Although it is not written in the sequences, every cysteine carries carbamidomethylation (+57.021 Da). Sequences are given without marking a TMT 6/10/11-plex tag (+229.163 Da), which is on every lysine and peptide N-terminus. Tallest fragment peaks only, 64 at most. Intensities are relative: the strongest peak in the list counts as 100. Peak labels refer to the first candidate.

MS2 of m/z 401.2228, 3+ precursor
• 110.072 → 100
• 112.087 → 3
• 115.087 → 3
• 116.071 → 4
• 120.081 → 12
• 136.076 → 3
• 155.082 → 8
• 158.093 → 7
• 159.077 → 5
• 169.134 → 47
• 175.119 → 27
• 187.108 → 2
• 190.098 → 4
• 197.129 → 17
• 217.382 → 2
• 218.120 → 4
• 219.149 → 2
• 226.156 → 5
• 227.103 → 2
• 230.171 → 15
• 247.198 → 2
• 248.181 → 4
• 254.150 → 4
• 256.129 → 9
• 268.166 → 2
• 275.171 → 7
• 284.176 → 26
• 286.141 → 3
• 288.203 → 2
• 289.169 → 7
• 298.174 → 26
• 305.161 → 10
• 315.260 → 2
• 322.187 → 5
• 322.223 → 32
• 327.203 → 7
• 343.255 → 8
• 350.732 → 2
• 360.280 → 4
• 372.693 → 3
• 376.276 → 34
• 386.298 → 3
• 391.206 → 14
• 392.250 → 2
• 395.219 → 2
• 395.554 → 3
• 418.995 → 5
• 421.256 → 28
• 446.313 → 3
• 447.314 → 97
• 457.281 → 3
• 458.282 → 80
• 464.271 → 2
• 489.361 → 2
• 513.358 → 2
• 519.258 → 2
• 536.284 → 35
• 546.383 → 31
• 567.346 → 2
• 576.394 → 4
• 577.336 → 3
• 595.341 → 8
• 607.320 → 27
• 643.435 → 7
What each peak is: 175.119 = y1, 322.187 = y2, 421.256 = y3, 536.284 = y4, 607.320 = y5, 372.693 = y6++, 343.255 = b1, 458.282 = b2, 595.341 = b3, 298.174 = b3++, 391.206 = b5++, 158.093 = y1-NH3, 305.161 = y2-NH3, 519.258 = y4-NH3, 577.336 = b3-H2O, 289.169 = b3-H2O++, 315.260 = a1, 567.346 = a3, 395.219 = p-H2O+++, 286.141 = int. ADV, 110.072 = immonium H, 112.087 = immonium R-NH3, 120.081 = immonium F, 230.171 = tag ion, 395.554 = p-H2O+++ iso1
Candidate peptides:
#1 LDHADVFR, probability 0.99
Formula: C51[13C]4H85N14[15N]O15; Error: +1.0 ppm; Explained intensity: 52%; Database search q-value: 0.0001; Protein: SET binding factor 1 (Sbf1, M0RAP5); Location: 139-146; Neutral mass: 1200.647 Da; Residues the ladder does not order: none

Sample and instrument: The material is from Rattus norvegicus. Adenohypophysis lysed in 8 M urea, reduced, alkylated, trypsin digested, TMT labelled, high-pH reverse-phase fractionated, IMAC phosphopeptide enrichment; EASY-nLC 1200 nanoLC coupled to Q Exactive HF-X, DDA, MaxQuant. Experimental condition: material: adenohypophysis; multiplexed conditions: negative control and GnRH (gonadorelin) treated. Digestion enzyme: trypsin. Fragmentation: HCD.